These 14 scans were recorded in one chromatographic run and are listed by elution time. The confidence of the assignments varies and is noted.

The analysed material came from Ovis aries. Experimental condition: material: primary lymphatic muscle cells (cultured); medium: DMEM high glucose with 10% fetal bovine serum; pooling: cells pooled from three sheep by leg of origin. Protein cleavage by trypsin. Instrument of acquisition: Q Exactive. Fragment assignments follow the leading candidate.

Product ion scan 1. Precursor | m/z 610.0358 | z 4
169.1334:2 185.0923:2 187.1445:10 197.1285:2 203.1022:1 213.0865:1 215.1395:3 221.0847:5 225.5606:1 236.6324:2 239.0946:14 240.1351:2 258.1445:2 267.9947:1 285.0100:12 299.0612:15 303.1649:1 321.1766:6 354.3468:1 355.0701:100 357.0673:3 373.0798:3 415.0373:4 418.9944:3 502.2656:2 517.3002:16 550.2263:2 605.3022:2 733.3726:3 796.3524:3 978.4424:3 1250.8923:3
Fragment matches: 321.1766 [y3]; 517.3002 [y5]; 733.3726 [y7]; 303.1649 [y3-H2O]
Plausible peptides:
  GSTIETEQKEDKNEDSEPVSSK	low
Measured neutral mass: 2436.114 Da

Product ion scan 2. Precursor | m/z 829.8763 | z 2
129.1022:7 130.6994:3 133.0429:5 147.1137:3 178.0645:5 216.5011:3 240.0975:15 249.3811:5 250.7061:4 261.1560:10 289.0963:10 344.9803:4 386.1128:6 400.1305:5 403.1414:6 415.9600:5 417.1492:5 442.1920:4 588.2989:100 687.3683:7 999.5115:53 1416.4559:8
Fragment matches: 147.1137 [y1]; 261.1560 [y2]; 588.2989 [y5]; 687.3683 [y6]; 999.5115 [y9]; 129.1022 [y1-H2O]; 240.0975 [b2-H2O]; 400.1305 [b3-H2O]; 289.0963 [int. QC[+57.0215]]; 403.1414 [int. C[+57.0215]QN]; 442.1920 [int. PTEN]; 133.0429 [imm(C(cam))]
Plausible peptides:
  EQC[+57.0215]QNPSQVPTENK	high
Modifications: carbamidomethylation on C3
Intensity explained: 82%
Measured neutral mass: 1657.738 Da

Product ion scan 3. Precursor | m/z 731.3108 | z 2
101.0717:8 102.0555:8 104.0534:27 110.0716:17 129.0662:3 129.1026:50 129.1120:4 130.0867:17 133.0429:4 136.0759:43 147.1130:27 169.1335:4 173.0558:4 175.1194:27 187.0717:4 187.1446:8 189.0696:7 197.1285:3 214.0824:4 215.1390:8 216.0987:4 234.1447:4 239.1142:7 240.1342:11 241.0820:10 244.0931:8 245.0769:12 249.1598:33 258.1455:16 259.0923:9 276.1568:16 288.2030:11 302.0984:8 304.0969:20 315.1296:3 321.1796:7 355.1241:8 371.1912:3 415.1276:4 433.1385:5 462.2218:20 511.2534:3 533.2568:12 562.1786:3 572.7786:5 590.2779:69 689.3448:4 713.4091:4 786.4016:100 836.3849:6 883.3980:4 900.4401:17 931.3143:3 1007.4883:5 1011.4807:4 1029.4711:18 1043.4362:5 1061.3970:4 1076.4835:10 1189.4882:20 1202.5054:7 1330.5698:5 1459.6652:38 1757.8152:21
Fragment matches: 147.1130 [y1]; 276.1568 [y2]; 462.2218 [y4]; 533.2568 [y5]; 590.2779 [y6]; 689.3448 [y7]; 786.4016 [y8]; 900.4401 [y9]; 1029.4711 [y10]; 1330.5698 [y13]; 189.0696 [b2]; 304.0969 [b3]; 433.1385 [b4]; 562.1786 [b5]; 129.1026 [y1-H2O]; 130.0867 [y1-NH3]; 258.1455 [y2-H2O]; 1011.4807 [y10-H2O]; 415.1276 [b4-H2O]; 101.0717 [int. GA-CO]; 129.0662 [int. GA]; 169.1335 [int. PV-CO]; 173.0558 [int. GD]; 187.0717 [int. GE]; 197.1285 [int. PV]; 216.0987 [int. EN-CO]; 241.0820 [int. EE-H2O]; 244.0931 [int. EN]; 245.0769 [int. DE]; 259.0923 [int. EE]; 302.0984 [int. GDE]; 315.1296 [int. GAGE]; 511.2534 [int. PVGAGE]; 102.0555 [imm(E)]; 104.0534 [imm(M)]
Plausible peptides:
  MGDEENPVGAGEEK	very high
Modifications: none
Intensity explained: 62%
Organism: Ovis aries
Measured neutral mass: 1460.607 Da

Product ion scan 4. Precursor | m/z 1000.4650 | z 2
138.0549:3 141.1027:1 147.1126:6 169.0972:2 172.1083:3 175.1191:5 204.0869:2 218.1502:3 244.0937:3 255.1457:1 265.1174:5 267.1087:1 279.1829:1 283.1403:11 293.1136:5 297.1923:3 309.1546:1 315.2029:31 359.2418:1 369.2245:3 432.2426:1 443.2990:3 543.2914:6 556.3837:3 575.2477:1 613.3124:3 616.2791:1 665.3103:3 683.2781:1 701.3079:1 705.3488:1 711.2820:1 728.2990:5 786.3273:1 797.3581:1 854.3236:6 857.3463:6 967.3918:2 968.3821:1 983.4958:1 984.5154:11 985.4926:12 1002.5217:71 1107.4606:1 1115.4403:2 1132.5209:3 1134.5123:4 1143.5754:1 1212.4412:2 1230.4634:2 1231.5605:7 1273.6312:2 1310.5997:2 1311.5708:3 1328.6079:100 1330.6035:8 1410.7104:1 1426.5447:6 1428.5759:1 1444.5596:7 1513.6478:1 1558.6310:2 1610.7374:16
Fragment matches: 147.1126 [y1]; 218.1502 [y2]; 315.2029 [y3]; 443.2990 [y4]; 556.3837 [y5]; 1143.5754 [y10]; 705.3488 [y12++]; 728.2990 [b6]; 857.3463 [b7]; 1115.4403 [b9]; 1230.4634 [b10]; 1444.5596 [b12]; 297.1923 [y3-H2O]; 711.2820 [b6-NH3]; 968.3821 [b8-H2O]; 1212.4412 [b10-H2O]; 1426.5447 [b12-H2O]
Plausible peptides:
  EAENFHEEEDVDIKPAK	very high
Modifications: none
Intensity explained: 20%
Measured neutral mass: 1998.915 Da

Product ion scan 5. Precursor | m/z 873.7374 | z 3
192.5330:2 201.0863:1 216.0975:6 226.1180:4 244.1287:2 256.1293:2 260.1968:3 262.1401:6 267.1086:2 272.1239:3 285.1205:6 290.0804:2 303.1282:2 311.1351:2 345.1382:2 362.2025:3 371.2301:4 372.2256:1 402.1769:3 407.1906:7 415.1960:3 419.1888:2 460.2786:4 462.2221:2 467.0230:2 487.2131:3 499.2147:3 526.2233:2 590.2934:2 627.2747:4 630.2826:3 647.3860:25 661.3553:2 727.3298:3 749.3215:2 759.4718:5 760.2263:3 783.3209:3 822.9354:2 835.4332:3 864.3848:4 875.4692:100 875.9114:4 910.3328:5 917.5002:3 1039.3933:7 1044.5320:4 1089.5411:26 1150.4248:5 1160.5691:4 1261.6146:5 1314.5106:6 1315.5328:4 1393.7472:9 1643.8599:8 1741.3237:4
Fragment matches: 260.1968 [y2]; 460.2786 [y4]; 917.5002 [y8]; 1089.5411 [y10]; 1160.5691 [y11]; 1261.6146 [y12]; 303.1282 [b3]; 487.2131 [b5]; 371.2301 [y3-H2O]; 285.1205 [b3-H2O]
Plausible peptides:
  SSQPSPGTNEQSSATAGDSEQIAELK	high
Modifications: none
Intensity explained: 18%
Measured neutral mass: 2618.190 Da

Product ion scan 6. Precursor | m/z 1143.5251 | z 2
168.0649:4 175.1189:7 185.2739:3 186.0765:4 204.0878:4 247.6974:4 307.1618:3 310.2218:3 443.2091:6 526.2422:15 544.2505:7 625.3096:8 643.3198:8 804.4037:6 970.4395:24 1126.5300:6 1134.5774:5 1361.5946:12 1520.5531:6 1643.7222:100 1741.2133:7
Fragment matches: 175.1189 [y1]; 804.4037 [y6]; 1361.5946 [y11]; 1643.7222 [y14]; 544.2505 [b5]; 643.3198 [b6]; 526.2422 [b5-H2O]; 625.3096 [b6-H2O]
Plausible peptides:
  TGFHTVPGQPGC[+57.0215]QDINEC[+57.0215]LR	high
Modifications: carbamidomethylation on C12 and carbamidomethylation on C18
Intensity explained: 67%
Measured neutral mass: 2285.036 Da

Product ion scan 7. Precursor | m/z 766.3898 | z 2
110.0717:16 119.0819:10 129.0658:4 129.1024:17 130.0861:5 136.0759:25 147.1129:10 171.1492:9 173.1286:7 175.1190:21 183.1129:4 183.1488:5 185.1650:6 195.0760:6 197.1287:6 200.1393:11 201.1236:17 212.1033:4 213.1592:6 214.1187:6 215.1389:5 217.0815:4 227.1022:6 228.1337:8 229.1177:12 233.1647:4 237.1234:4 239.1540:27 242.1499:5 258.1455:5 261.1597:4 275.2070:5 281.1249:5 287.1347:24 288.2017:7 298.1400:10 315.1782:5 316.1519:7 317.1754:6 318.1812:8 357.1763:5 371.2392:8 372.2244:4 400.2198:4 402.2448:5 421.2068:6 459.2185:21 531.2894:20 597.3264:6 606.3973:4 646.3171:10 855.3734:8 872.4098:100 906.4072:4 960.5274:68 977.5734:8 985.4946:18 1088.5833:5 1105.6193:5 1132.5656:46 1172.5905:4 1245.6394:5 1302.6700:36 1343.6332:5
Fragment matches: 175.1190 [y1]; 288.2017 [y2]; 402.2448 [y3]; 531.2894 [y4]; 646.3171 [y5]; 872.4098 [y7]; 985.4946 [y8]; 1132.5656 [y9]; 1245.6394 [y10]; 1302.6700 [y11]; 287.1347 [b3]; 400.2198 [b4]; 212.1033 [b2-H2O]; 372.2244 [a4]; 200.1393 [int. NL-CO]; 227.1022 [int. PE]; 228.1337 [int. NL]; 233.1647 [int. LF-CO]; 261.1597 [int. LF]; 318.1812 [int. GLF]; 357.1763 [int. ENL]
Plausible peptides:
  TQGLFLPEDENLR	very high
Modifications: none
Intensity explained: 46%
Measured neutral mass: 1530.765 Da

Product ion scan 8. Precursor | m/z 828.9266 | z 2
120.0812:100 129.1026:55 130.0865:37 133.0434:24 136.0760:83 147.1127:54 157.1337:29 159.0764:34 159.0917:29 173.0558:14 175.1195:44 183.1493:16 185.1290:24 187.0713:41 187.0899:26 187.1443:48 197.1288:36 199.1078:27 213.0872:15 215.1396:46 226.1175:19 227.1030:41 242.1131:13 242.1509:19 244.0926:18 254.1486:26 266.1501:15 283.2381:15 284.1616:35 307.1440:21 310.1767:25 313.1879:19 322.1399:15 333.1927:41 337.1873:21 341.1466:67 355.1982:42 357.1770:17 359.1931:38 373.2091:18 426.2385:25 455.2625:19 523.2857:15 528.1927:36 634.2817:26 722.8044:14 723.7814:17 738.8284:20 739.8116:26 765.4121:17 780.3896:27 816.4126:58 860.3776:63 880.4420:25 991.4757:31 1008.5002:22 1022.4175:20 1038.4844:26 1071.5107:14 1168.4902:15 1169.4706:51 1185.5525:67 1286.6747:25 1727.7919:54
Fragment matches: 147.1127 [y1]; 310.1767 [y2]; 523.2857 [y4]; 765.4121 [y6]; 880.4420 [y7]; 1008.5002 [y8]; 215.1396 [b2]; 373.2091 [b4]; 129.1026 [y1-H2O]; 130.0865 [y1-NH3]; 991.4757 [y8-NH3]; 197.1288 [b2-H2O]; 284.1616 [b3-H2O]; 355.1982 [b4-H2O]; 187.1443 [a2]; 322.1399 [int. SAY]; 357.1770 [int. LQD]; 136.0760 [imm(Y)]
Plausible peptides:
  ITSAYLQDIENVYK	very high
Modifications: none
Intensity explained: 31%
Measured neutral mass: 1655.839 Da

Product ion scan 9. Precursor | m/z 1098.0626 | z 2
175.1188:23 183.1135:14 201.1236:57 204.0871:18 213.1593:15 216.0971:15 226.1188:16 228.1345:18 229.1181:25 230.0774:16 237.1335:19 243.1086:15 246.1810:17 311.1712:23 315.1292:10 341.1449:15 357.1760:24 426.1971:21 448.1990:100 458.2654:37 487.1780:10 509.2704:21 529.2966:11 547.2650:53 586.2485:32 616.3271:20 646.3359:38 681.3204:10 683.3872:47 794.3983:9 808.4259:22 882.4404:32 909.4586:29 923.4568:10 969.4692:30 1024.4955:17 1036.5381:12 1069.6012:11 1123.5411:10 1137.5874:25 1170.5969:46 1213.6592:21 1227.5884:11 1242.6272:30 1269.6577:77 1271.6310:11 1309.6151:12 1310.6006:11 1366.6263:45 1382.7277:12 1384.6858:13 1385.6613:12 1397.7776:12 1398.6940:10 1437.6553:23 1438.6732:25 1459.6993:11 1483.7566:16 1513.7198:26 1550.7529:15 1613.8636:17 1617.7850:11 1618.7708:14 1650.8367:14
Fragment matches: 246.1810 [y2]; 458.2654 [y4]; 529.2966 [y5]; 616.3271 [y6]; 1269.6577 [y13]; 1382.7277 [y14]; 586.2485 [b7]
Plausible peptides:
  VDGGGAEVQLPSLEGGLSAPDVK	high
Modifications: none
Intensity explained: 14%
Measured neutral mass: 2194.111 Da

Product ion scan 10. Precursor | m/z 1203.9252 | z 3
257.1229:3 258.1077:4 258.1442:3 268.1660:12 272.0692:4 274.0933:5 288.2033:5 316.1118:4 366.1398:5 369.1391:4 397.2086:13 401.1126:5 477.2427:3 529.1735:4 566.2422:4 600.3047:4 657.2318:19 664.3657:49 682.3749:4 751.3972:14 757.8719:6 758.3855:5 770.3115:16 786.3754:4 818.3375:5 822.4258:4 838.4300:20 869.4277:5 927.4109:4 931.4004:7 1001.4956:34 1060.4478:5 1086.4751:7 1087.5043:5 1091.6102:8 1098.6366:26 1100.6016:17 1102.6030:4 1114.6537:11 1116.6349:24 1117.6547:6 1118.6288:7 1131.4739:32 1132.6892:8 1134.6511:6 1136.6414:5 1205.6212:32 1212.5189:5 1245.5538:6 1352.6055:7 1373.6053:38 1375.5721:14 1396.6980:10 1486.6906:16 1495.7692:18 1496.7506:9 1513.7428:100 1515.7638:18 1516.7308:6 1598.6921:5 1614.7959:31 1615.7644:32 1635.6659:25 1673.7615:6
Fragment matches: 397.2086 [y3]; 664.3657 [y6]; 751.3972 [y7]; 838.4300 [y8]; 1001.4956 [y9]; 1513.7428 [y15]; 1614.7959 [y16]; 600.3047 [b5]; 931.4004 [b8]; 1060.4478 [b9]; 1131.4739 [b10]; 566.2422 [b10++]; 1373.6053 [b12]; 1486.6906 [b13]; 1598.6921 [b14-NH3]; 268.1660 [int. GPL]; 316.1118 [int. DEA]
Plausible peptides:
  KLDDQSEDEALELEGPLITPGSGTIYSSPGLYSK	high
Modifications: none
Intensity explained: 47%
Organism: Ovis aries
Measured neutral mass: 3608.754 Da

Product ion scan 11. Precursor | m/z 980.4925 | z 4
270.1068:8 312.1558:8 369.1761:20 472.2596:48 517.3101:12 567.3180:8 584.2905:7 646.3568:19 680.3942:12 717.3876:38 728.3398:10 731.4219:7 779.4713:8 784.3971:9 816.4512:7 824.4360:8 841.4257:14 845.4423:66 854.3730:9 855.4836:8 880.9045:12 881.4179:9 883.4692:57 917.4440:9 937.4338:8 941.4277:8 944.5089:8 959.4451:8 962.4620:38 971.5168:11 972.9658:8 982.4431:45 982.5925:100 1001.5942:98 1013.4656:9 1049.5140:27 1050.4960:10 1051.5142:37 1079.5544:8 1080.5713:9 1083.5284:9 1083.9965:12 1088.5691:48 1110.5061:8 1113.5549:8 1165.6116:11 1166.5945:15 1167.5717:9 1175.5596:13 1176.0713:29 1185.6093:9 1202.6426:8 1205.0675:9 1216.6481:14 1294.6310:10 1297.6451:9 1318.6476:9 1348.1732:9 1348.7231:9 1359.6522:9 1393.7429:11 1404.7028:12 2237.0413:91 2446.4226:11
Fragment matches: 517.3101 [y5]; 646.3568 [y6]; 717.3876 [y7]; 845.4423 [y8]; 944.5089 [y9]; 1088.5691 [y11]; 728.3398 [b6]; 841.4257 [b7]; 1083.5284 [b9]; 2237.0413 [b21]; 1175.5596 [b22++]; 1359.6522 [b26++]; 1166.5945 [b10-H2O]; 1167.5717 [b10-NH3]; 584.2905 [b10-NH3++]; 1110.5061 [b21-NH3++]; 312.1558 [int. PVD]; 369.1761 [int. GPVD]; 1176.0713 [b22++ iso1]
Plausible peptides:
  VQEYHALLETLGGTGESHENAIGPVDLSGVQAEALASR	high
Modifications: none
Intensity explained: 35%
Measured neutral mass: 3917.941 Da

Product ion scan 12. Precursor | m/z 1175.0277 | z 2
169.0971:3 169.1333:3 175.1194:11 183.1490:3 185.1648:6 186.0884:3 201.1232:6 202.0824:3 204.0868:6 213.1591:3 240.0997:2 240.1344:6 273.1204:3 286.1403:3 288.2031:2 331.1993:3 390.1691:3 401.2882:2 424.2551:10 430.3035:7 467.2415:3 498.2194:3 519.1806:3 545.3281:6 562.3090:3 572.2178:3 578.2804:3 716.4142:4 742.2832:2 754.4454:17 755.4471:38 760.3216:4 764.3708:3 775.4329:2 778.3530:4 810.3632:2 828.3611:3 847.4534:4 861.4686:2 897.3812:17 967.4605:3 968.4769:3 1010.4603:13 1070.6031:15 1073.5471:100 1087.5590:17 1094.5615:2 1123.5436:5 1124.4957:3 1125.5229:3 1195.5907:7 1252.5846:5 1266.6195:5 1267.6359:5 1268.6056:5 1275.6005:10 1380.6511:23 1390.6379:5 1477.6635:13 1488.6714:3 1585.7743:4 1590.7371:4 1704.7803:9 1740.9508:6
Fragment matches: 175.1194 [y1]; 288.2031 [y2]; 401.2882 [y3]; 716.4142 [y5]; 847.4534 [y6]; 1073.5471 [y8]; 1275.6005 [y10]; 1390.6379 [y11]; 1477.6635 [y12]; 1590.7371 [y13]; 1704.7803 [y14]; 498.2194 [b5-H2O]; 742.2832 [b7-NH3]; 273.1204 [int. SGQ]
Plausible peptides:
  GWSGQENLSDSDPEMWELLR	very high
Modifications: none
Intensity explained: 36%
Measured neutral mass: 2348.041 Da

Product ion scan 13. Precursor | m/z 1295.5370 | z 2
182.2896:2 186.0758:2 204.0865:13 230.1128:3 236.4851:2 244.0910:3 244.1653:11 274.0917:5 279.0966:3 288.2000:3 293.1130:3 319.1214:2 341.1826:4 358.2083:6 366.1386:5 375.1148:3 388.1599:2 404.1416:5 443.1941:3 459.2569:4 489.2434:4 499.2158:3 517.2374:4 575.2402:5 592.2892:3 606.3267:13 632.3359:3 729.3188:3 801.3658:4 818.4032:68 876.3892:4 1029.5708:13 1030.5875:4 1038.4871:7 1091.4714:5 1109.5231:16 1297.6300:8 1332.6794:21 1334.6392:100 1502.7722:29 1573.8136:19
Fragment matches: 244.1653 [y2]; 358.2083 [y3]; 459.2569 [y4]; 606.3267 [y5]; 818.4032 [y7]; 1038.4871 [y9]; 1109.5231 [y10]; 1334.6392 [y13]; 375.1148 [b4]; 341.1826 [y3-NH3]; 279.0966 [int. DY]; 293.1130 [int. YE]; 404.1416 [int. GWC[+57.0215]]; 517.2374 [int. PGAAGY]
Plausible peptides:
  DGSDYEGWC[+57.0215]WPGAAGYPDFTNPK	high
Modifications: carbamidomethylation on C9
Intensity explained: 58%
Measured neutral mass: 2589.059 Da

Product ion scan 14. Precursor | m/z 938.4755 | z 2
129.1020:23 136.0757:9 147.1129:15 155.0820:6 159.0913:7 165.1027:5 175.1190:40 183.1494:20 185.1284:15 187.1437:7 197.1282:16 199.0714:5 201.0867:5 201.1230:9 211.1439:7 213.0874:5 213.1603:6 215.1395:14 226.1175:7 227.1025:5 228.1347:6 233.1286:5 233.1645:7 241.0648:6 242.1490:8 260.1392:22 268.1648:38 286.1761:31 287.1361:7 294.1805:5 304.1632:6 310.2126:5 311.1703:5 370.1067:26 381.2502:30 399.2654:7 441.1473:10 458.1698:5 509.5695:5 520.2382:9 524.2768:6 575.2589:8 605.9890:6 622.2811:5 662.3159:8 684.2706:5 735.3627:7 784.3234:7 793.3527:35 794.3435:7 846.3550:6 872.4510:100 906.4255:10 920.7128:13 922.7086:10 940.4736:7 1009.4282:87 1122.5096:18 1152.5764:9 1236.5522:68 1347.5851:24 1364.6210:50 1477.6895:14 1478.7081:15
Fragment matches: 175.1190 [y1]; 304.1632 [y2]; 520.2382 [y4]; 793.3527 [y6]; 1009.4282 [y8]; 1122.5096 [y9]; 1236.5522 [y10]; 1364.6210 [y11]; 1477.6895 [y12]; 185.1284 [b2]; 286.1761 [b3]; 399.2654 [b4]; 287.1361 [y2-NH3]; 1347.5851 [y11-NH3]; 268.1648 [b3-H2O]; 381.2502 [b4-H2O]; 187.1437 [int. LT-CO]; 197.1282 [int. LT-H2O]; 201.1230 [int. LS]; 215.1395 [int. LT]; 228.1347 [int. NI]; 242.1490 [int. LQ]
Plausible peptides:
  ALTLLQNITDC[+57.0215]LSEER	very high
Modifications: carbamidomethylation on C11
Intensity explained: 54%
Measured neutral mass: 1874.936 Da